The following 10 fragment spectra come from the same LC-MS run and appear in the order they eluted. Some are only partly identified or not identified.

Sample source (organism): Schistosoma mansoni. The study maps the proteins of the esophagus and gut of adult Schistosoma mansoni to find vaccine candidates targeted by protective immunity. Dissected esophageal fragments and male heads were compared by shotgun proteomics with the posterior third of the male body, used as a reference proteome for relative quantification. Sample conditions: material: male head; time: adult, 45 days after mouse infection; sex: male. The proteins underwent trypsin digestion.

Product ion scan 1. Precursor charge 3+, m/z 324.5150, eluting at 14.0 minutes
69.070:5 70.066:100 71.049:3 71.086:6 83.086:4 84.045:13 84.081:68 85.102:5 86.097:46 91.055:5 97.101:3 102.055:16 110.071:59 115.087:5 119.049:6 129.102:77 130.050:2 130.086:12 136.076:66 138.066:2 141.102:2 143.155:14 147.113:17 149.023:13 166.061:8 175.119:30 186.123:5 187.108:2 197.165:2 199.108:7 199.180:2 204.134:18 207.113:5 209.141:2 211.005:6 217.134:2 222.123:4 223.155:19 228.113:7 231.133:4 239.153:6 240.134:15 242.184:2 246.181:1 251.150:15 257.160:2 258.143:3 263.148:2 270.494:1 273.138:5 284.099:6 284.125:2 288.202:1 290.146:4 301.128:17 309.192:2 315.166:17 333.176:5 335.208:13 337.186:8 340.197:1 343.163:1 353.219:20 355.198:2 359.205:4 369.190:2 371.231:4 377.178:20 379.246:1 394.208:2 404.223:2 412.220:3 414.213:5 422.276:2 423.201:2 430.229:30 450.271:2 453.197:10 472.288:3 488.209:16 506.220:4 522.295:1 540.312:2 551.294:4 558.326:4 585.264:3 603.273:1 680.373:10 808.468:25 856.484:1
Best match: YHLKPEGK (0.99)
Formula: C45H70N12O12
Intensity explained: 67%
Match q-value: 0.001
Protein's organism: Schistosoma mansoni
Precursor neutral mass: 970.523 Da
Fragment ions: 70.066: imm. P, 84.045: imm. E-18, 84.081: imm. K-17, 86.097: imm. L/I, 102.055: imm. E, 110.071: imm. H, 129.102: y1-18, 130.086: y1-17, 136.076: imm. Y, 147.113: y1, 186.123: y2-18, 187.108: y2-17, 204.134: y2, 223.155: int HL-28, 242.184: int LK, 251.150: int HL, 284.125: int PEG, 301.128: b2, 315.166: y3-18, 333.176: y3, 337.186: int KPE-18, 355.198: int KPE, 379.246: int HLK, 412.220: y4-18, 414.213: b3, 430.229: y4, 540.312: y5-18, 558.326: y5, 808.468: y7

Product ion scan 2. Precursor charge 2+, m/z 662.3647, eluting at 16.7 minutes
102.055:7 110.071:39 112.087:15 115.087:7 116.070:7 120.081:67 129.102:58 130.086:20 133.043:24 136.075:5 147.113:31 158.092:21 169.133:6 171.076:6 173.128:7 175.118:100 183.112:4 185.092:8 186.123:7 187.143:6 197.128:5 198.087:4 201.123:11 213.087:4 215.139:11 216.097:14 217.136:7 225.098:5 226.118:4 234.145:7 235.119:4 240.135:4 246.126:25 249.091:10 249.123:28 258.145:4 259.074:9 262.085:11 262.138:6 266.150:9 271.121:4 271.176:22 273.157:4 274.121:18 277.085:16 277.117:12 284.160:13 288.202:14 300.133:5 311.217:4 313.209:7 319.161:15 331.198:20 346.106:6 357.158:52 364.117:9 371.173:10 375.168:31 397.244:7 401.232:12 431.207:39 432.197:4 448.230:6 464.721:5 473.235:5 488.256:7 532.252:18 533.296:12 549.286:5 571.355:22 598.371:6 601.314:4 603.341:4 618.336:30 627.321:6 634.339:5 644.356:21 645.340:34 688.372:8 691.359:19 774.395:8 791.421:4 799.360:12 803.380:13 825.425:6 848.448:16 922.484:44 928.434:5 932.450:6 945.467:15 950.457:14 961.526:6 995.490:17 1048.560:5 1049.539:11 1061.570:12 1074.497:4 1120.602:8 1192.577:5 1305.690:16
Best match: IMRPHGNSGVVR selected as M+1 (0.99)
Formula: C55H95N21O15S
Intensity explained: 20%
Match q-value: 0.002
Protein's organism: Schistosoma mansoni
Precursor neutral mass: 1322.715 Da (M+1 peak)
Fragment ions: 110.071: imm. H, 112.087: imm. R-17, 158.092: y1-17, 175.118: y1, 217.136: a2, 401.232: b3, 688.372: y7, 825.425: y8, 922.484: y9, 932.450: b9-18, 950.457: b9, 1049.539: b10

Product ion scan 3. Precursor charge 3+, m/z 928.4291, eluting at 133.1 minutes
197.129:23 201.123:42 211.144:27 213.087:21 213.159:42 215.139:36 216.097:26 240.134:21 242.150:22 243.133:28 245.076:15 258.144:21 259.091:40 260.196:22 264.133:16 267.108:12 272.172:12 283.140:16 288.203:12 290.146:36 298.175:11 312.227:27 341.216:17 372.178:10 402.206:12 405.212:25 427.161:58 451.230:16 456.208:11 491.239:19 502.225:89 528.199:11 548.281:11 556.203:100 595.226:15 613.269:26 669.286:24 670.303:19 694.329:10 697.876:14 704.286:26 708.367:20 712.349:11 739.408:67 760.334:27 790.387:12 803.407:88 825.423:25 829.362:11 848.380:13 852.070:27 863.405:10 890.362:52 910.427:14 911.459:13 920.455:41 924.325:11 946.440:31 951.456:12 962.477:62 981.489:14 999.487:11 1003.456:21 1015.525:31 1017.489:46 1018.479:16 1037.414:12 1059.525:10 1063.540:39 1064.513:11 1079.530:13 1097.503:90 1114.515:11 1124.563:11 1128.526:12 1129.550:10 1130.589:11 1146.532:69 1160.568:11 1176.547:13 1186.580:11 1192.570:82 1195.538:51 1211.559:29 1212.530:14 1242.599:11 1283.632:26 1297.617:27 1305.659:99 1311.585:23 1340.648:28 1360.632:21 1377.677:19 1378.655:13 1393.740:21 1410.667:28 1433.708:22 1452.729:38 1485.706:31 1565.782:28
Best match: AFHEQLSVSEITNSC[Carbamidomethyl]FEPANQM[Oxidation]VK selected as M+1 (0.40); alternatively AFHEQLSVSEITN[Deamidated]SC[Carbamidomethyl]FEPANQM[Oxidation]VK (0.20); alternatively something unlisted (0.40)
Precursor neutral mass: 2782.265 Da (M+1 peak)
Fragment ions under the best match: 402.206: y7^2+, 491.239: b9-18^2+, 613.269: b5, 739.408: y7-64, 803.407: y7, 999.487: b9, 1128.526: b10, 1195.538: b21^2+

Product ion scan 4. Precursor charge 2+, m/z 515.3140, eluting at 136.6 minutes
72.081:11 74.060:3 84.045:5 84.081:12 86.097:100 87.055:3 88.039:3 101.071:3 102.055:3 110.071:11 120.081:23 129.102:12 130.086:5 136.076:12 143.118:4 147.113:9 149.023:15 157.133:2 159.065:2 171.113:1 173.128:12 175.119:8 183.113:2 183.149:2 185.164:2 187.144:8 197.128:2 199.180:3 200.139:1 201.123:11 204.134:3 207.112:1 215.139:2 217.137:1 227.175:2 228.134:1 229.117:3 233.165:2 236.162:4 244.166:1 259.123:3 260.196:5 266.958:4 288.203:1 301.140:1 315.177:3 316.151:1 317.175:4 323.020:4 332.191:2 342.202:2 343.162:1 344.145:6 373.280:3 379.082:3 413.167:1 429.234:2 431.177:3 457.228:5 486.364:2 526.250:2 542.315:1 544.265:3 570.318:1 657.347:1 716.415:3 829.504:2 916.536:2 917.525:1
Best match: ISLN[Deamidated]DILIK (0.99)
Formula: C47H84N10O15
Intensity explained: 56%
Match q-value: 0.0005
Precursor neutral mass: 1028.613 Da
Fragment ions: 84.081: imm. K-17, 86.097: imm. L/I, 88.039: imm. D, 129.102: y1-18, 130.086: y1-17, 147.113: y1, 173.128: a2, 183.113: b2-18, 199.180: int IL-28, 201.123: b2, 227.175: int IL, 229.117: int LN[Deamidated], 260.196: y2, 316.151: int SLN[Deamidated], 342.202: int DIL, 344.145: int LN[Deamidated]D, 373.280: y3, 429.234: b4, 431.177: int SLN[Deamidated]D, 457.228: int LN[Deamidated]DI, 486.364: y4, 526.250: b5-18, 544.265: b5, 657.347: b6, 716.415: y6, 829.504: y7, 916.536: y8

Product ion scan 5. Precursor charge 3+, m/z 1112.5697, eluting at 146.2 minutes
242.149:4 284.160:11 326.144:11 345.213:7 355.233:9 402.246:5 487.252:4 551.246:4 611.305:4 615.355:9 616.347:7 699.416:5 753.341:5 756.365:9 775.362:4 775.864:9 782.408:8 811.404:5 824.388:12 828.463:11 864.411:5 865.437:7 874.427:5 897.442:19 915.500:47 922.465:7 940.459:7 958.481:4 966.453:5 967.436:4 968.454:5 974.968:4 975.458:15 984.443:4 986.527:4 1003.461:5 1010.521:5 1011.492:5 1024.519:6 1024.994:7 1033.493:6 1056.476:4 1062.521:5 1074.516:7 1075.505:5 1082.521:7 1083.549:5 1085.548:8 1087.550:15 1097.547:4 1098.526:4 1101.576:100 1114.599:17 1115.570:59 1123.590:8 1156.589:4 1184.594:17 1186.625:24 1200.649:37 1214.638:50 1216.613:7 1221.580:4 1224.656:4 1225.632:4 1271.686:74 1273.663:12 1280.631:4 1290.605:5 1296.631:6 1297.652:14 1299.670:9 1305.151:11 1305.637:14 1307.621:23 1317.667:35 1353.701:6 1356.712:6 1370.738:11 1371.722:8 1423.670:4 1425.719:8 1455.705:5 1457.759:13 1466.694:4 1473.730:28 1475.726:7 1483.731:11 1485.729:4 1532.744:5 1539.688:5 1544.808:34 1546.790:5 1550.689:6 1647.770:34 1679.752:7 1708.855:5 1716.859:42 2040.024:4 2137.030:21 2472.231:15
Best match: RTQITVASEEVPNNLEEAETLLDQHEQLK selected as M+1 (0.80); alternatively something unlisted (0.20)
Precursor neutral mass: 3334.687 Da (M+1 peak)
Fragment ions: 326.144: int PNN, 699.416: b6, 782.408: y6, 897.442: y7, 986.527: b9, 1010.521: y8, 1097.547: b10-18, 1115.570: b10, 1214.638: b11, 1224.656: y10, 1353.701: y11, 1425.719: b13

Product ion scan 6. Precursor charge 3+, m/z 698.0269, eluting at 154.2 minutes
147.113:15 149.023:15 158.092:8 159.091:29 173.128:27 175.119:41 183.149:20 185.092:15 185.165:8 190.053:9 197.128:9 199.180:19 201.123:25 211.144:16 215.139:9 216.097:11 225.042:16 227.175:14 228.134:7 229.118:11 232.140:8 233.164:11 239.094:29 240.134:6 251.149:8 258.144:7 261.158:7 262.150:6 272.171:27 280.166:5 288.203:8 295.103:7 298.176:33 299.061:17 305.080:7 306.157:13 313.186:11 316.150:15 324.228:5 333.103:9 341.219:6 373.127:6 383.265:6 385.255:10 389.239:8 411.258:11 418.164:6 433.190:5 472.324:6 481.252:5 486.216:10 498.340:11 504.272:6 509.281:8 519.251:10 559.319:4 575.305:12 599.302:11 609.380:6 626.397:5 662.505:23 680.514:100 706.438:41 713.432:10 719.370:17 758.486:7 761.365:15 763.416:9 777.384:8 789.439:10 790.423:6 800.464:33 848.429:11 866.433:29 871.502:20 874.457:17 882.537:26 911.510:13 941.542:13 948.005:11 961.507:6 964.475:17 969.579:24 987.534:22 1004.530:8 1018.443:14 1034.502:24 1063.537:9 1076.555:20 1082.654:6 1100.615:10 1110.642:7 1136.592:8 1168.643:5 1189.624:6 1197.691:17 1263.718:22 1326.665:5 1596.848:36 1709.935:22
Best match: KLMDQFGVDWASSQIIPR selected as M+1 (0.99)
Formula: C94H147N25O27S
Intensity explained: 16%
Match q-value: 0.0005
Protein's organism: Schistosoma mansoni
Precursor neutral mass: 2091.059 Da (M+1 peak)
Fragment ions: 158.092: y1-17, 159.091: imm. W, 175.119: y1, 272.171: y2, 385.255: y3, 498.340: y4, 609.380: y5-17, 626.397: y5, 713.432: y6, 800.464: y7, 871.502: y8, 1034.502: b9

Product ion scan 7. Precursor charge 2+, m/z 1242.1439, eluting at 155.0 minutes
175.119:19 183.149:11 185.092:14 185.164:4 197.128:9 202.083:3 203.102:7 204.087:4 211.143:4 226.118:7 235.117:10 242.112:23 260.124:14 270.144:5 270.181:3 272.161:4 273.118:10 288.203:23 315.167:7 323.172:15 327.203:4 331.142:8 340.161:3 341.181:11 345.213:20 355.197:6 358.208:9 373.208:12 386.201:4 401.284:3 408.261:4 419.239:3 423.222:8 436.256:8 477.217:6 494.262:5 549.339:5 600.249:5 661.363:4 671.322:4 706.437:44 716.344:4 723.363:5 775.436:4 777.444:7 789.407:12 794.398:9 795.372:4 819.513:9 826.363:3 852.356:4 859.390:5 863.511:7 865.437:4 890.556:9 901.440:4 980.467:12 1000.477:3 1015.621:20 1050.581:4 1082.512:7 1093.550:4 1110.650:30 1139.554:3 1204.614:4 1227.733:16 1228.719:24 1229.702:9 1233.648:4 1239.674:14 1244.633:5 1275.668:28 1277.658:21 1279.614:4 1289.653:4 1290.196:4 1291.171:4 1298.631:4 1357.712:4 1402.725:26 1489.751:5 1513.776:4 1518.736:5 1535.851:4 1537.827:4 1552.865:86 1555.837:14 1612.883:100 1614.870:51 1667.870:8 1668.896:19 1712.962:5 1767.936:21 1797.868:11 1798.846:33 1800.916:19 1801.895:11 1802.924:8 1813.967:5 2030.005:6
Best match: not identified
Precursor neutral mass: 2482.273 Da

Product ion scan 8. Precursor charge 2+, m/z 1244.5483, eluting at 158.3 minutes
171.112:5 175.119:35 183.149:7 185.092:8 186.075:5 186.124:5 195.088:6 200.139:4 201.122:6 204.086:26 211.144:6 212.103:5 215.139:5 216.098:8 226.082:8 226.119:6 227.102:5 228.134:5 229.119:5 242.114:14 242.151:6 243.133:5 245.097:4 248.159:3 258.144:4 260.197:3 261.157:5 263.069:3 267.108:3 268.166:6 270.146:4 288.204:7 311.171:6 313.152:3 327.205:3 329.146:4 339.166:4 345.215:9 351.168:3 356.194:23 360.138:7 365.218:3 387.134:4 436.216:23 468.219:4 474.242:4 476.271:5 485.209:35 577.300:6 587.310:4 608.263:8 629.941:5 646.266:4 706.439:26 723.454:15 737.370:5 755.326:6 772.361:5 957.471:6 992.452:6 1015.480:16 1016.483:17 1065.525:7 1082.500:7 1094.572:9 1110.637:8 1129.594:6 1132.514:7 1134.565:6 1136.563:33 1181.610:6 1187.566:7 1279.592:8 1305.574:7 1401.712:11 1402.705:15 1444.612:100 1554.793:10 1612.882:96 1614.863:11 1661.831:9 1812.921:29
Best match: NQIIQ[Deamidated]DC[Carbamidomethyl]GIPC[Carbamidomethyl]GDFLFGDSSSR selected as M+1 (0.60); alternatively NQIIQDC[Carbamidomethyl]GIPC[Carbamidomethyl]GDFLFGDSSSR selected as M+2 (0.20); alternatively something unlisted (0.20)
Precursor neutral mass: 2487.082 Da (M+1 peak)
Fragment ions under the best match: 175.119: y1, 226.082: b2-17, 268.166: int GIP, 339.166: b3-17, 356.194: b3, 436.216: y4, 608.263: y6, 755.326: y7, 1015.480: y9, 1016.483: y9 isotope, 1444.612: y13

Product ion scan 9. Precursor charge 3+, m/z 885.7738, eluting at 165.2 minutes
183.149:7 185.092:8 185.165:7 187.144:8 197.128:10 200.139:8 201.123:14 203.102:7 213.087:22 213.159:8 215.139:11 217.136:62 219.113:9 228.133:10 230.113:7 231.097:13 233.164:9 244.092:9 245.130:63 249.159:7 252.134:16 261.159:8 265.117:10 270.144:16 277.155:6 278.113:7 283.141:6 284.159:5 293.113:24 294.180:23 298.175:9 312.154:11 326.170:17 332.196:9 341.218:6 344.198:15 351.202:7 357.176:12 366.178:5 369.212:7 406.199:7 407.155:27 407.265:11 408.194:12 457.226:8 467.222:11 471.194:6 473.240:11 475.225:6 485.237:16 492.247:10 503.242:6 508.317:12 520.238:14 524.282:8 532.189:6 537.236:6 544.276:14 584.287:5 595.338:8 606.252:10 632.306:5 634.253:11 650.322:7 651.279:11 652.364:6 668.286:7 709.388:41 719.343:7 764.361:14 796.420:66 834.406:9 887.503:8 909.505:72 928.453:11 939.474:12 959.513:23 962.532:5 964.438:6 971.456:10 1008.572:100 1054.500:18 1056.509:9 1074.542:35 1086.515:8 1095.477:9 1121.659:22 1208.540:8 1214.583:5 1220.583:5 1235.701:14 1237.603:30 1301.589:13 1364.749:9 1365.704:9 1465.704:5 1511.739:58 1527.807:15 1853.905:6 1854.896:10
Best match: ETIFAIVTEGEDIYN[Deamidated]NNDKELVK (0.55); alternatively something unlisted (0.45)
Precursor neutral mass: 2654.300 Da
Fragment ions: 203.102: a2, 213.087: b2-18, 231.097: b2, 326.170: b3-18, 473.240: b4-18, 544.276: b5-18, 959.513: y8, 1074.542: y9, 1220.583: y10-17, 1237.603: y10, 1465.704: y12

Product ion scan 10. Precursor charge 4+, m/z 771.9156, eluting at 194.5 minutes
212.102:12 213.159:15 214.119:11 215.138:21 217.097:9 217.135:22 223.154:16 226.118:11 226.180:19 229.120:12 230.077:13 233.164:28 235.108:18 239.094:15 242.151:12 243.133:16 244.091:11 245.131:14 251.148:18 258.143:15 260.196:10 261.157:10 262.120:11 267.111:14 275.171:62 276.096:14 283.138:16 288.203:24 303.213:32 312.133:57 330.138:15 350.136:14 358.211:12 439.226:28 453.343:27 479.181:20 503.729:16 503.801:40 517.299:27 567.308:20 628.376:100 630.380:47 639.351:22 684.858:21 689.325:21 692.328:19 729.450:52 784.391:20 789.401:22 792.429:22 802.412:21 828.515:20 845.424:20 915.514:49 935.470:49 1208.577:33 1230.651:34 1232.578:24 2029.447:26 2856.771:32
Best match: LSTHLSYLPFAHIMEQVNSSVVILEGAK selected as M+1 (0.70); alternatively LSTHLSYLPFAHIMEQ[Deamidated]VNSSVVILEGAK (0.15); alternatively something unlisted (0.15)
Protein's organism: Schistosoma mansoni
Precursor neutral mass: 3083.633 Da (M+1 peak)
Fragment ions under the best match: 258.143: y3-17, 275.171: y3, 358.211: int LPF, 439.226: b4, 517.299: y5, 630.380: y6, 639.351: b6, 729.450: y7, 784.391: b7-18, 802.412: b7, 828.515: y8, 1230.651: b11